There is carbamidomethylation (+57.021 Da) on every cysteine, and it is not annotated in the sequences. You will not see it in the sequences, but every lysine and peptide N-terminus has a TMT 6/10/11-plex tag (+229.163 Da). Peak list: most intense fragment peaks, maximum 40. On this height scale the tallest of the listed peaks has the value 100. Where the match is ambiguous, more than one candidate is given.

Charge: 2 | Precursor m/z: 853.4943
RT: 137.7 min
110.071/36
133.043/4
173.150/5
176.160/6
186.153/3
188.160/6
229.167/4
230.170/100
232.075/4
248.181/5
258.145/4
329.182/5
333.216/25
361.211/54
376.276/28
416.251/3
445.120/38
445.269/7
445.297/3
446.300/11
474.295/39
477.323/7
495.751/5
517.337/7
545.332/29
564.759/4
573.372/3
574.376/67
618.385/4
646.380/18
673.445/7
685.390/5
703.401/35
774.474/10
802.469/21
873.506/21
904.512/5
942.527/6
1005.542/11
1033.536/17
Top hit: MLATGVACVPTK
Posterior probability: 99%
Close rivals: none
PTMs: only the fixed ones; Molecular formula: C69[13C]8H134N16[15N]2O20S2; Calculated mass: 1704.9672 Da; Precursor error: +4.0 ppm; Bonds covered: 11 of 11; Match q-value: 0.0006; Neutral mass: 1704.974 Da; Peptide ends: one end was not made by the enzyme
Fragment annotation: C(cam) immonium (133.043), tag ion (230.170), AC internal (232.075), TGV internal (258.145), ATGV internal (329.182), a1 (333.216), b1 (361.211), y1 (376.276), a2 (446.300), b2 (474.295), y2 (477.323), a3 (517.337), b3 (545.332), y3 (574.376), a4 (618.385), b4 (646.380), y4 (673.445), b5-H2O (685.390), b5 (703.401), a6 (774.474), b6 (802.469), b7 (873.506), y6 (904.512), a8 (1005.542), b8 (1033.536)

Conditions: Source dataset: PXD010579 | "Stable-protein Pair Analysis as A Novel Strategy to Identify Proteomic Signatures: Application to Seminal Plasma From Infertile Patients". Sample from Homo sapiens. Recorded for this sample: material: seminal plasma. The proteins underwent trypsin digestion. Note that the data were acquired on LTQ Orbitrap Velos with HCD fragmentation.